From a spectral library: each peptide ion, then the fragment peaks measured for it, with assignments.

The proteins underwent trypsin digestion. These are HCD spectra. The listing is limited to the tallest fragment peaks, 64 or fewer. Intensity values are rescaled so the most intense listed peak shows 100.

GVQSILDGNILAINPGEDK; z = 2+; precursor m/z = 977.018
545.258 (100) (y5)
659.299 (83) (y6)
354.179 (42) (b4-H2O)
956.506 (28) (y9)
1468.772 (28) (y14)
624.274 (25)
396.167 (23)
843.425 (22) (y8)
1355.690 (22) (y13)
136.076 (21)
467.260 (21) (b5-H2O)
1240.653 (20) (y12)
198.088 (20) (int QS-H2O)
399.152 (20) (int PGED)
772.385 (20) (y7)
216.099 (19) (int QS)
249.099 (19)
1019.516 (18)
372.188 (18) (b4)
527.247 (17) (y5-H2O)
306.159 (17)
285.157 (16) (b3)
147.113 (14) (y1)
1248.595 (14)
159.091 (13)
288.203 (13)
513.267 (13)
175.119 (12)
1436.661 (12)
311.173 (12)
1021.464 (11)
1018.527 (11)
642.275 (11) (y6-NH3)
545.338 (11)
997.530 (11) (b10)
262.139 (11) (y2)
201.125 (10) (int SI)
199.072 (10)
171.077 (10)
468.255 (10)
1177.558 (10)
457.279 (10)
284.126 (10) (int PGE)
219.149 (9)
228.135 (9) (int VQ)
320.125 (9)
157.097 (9) (b2)
1242.653 (9)
1388.618 (9)
242.151 (9)
1047.528 (9)
322.177 (8)
736.345 (8)
1204.553 (8)
1844.403 (8)
935.463 (8)
1153.525 (8)
215.140 (8)
294.181 (8)
398.162 (8)
514.264 (8)
448.203 (8) (y4)
1457.685 (8)
1810.786 (8)
Match probability: 99%